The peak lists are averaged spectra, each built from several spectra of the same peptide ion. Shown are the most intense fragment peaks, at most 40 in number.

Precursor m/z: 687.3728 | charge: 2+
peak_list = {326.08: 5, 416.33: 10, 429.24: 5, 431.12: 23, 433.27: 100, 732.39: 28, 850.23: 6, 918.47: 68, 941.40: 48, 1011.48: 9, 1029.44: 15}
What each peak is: 433.27 y4; 732.39 y7; 918.47 y9; 941.40 b9; 416.33 y4-NH3; 326.08 b3-NH3; 1011.48 b10-NH3
Call: NDLIVSSVLSGNR
P(correct): 0.90
Modified residues: none; Molecular formula: C57H100N18O21; Share of listed intensity explained: 84%

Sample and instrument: This one is from Plasmodium falciparum. MS/MS fragmentation: CID. Fragment masses are of low resolution, good to about 0.5 m/z.